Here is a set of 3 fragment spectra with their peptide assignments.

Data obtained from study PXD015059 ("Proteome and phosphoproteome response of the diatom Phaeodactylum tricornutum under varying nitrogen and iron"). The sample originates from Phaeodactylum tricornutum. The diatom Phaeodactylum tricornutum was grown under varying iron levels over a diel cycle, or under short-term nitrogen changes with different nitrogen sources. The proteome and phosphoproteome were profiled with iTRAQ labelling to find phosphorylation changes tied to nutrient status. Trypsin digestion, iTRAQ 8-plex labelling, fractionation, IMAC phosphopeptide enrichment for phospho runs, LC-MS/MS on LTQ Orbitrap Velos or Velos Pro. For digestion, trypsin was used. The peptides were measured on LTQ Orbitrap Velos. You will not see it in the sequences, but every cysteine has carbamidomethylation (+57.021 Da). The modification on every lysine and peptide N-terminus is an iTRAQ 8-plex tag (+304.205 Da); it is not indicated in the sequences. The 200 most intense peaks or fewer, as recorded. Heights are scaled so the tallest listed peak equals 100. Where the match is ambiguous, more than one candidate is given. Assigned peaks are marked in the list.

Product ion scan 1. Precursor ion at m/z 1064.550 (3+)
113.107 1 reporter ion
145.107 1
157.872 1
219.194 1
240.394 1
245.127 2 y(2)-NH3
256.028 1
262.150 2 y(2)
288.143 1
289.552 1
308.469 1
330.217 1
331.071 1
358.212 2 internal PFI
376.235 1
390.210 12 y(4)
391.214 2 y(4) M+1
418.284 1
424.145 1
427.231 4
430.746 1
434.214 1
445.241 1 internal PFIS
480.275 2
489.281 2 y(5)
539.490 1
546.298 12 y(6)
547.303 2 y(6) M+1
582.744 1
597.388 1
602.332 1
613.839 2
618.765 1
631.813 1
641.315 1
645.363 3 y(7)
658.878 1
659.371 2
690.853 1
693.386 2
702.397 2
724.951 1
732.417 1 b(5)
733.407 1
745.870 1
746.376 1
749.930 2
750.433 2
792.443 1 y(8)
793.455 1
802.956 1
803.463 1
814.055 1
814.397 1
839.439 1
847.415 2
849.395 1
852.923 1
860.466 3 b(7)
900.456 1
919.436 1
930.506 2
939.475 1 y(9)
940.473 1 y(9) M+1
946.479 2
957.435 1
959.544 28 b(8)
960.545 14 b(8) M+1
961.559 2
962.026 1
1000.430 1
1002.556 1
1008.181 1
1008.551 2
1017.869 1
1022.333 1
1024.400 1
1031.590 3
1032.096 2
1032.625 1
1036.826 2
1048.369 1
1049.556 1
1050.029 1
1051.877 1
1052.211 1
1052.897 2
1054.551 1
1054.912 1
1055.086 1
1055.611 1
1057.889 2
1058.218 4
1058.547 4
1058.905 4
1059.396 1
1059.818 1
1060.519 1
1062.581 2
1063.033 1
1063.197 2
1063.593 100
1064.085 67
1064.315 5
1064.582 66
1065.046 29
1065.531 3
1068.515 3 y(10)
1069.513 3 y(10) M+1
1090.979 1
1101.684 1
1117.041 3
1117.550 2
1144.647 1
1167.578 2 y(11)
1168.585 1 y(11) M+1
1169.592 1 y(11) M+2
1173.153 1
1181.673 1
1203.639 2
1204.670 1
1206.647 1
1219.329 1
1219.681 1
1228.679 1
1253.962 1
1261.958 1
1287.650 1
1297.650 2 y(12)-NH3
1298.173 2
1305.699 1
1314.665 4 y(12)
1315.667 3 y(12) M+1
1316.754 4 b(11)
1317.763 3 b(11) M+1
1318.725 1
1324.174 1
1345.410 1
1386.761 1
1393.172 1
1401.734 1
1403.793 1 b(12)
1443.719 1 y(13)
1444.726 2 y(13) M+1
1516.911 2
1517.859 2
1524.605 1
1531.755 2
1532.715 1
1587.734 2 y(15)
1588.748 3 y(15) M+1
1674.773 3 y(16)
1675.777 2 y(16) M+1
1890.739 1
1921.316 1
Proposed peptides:
* AVAGEAGVPFISISGSEFVEM[Oxidation]FVGVGASR selected as M+1 | 99%
Mods: oxidation on M21
Monoisotopic mass: 3189.6323 Da
Cleavages seen: 18 of 28
Stretches of unproven order: A1-E5, A6-G7, P9-I11, G15-S16, G26-A27, S28-R29

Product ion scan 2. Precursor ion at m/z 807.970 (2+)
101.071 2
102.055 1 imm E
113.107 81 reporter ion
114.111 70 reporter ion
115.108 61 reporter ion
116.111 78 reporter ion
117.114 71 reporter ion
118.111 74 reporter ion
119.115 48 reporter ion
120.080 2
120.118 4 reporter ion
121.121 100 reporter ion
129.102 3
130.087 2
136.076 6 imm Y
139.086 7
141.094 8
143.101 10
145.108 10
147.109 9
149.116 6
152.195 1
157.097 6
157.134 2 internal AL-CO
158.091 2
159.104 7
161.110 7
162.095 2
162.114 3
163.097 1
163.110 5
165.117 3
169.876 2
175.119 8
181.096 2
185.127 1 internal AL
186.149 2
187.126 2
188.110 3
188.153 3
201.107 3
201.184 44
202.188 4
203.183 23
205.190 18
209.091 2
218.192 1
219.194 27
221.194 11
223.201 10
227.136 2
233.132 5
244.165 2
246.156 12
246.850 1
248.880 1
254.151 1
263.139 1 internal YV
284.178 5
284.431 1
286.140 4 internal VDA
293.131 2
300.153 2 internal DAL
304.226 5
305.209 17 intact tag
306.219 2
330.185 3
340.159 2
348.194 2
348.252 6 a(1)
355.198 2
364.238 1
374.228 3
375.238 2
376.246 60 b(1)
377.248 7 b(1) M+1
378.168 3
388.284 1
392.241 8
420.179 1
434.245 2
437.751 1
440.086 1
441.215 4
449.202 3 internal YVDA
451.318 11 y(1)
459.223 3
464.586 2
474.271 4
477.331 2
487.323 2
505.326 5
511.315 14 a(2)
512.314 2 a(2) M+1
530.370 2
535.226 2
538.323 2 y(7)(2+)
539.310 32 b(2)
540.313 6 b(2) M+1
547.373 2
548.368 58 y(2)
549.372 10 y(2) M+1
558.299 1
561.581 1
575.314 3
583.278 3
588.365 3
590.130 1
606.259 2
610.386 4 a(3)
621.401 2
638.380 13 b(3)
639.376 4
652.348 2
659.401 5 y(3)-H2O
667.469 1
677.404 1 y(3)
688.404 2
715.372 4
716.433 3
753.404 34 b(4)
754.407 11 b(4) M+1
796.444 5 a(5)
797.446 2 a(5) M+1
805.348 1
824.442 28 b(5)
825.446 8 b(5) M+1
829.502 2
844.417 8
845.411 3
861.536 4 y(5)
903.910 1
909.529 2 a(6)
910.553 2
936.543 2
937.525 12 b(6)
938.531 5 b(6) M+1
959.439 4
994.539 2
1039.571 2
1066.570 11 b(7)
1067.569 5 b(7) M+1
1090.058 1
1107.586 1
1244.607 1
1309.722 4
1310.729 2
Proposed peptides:
* AYVDALEPK selected as M+1 | 99%
Mods: only the fixed ones
Monoisotopic mass: 1612.9286 Da
Cleavages seen: 8 of 8
Stretches of unproven order: none

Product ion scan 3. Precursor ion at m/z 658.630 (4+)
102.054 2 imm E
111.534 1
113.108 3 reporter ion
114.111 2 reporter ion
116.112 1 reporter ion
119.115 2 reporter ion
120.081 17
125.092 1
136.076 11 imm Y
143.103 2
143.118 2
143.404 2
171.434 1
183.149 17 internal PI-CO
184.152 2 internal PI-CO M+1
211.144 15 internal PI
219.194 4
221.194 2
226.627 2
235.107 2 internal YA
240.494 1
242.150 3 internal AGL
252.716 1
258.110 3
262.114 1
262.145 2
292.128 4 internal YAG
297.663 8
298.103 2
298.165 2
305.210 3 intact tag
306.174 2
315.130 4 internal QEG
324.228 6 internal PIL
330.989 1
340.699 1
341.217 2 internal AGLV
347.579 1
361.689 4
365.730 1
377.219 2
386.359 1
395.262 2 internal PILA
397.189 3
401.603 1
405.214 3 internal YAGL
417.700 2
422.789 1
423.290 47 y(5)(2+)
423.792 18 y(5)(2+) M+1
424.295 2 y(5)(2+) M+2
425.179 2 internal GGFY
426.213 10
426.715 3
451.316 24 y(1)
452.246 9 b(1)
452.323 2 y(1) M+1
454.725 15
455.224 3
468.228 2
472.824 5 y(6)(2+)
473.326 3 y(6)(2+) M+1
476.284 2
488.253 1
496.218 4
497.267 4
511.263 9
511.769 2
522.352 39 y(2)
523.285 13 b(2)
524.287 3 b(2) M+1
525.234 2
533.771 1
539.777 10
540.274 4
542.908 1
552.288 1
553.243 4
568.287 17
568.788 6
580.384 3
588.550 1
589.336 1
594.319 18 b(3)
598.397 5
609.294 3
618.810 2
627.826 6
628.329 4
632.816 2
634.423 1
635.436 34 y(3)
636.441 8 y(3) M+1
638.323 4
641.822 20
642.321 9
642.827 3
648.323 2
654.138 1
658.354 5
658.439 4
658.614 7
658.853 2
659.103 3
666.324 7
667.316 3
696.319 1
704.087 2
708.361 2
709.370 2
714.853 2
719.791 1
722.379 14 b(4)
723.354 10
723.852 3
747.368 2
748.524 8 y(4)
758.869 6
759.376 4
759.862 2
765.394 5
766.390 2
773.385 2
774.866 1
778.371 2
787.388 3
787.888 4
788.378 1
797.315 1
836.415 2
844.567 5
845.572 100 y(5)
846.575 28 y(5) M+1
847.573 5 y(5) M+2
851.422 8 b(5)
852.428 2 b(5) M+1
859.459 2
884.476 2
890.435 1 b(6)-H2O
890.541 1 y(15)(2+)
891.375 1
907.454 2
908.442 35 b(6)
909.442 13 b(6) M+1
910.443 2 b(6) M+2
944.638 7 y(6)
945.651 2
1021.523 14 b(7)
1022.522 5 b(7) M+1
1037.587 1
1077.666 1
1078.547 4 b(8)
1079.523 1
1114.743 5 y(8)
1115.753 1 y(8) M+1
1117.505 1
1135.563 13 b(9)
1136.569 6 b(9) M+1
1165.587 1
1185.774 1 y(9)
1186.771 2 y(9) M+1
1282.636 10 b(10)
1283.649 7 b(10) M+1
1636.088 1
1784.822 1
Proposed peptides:
* M[Oxidation]AAQEGIGGFYAGLVPILAK selected as M+1 | 99%
Mods: oxidation on M1
Monoisotopic mass: 2629.4763 Da
Cleavages seen: 18 of 19
Stretches of unproven order: G13-L14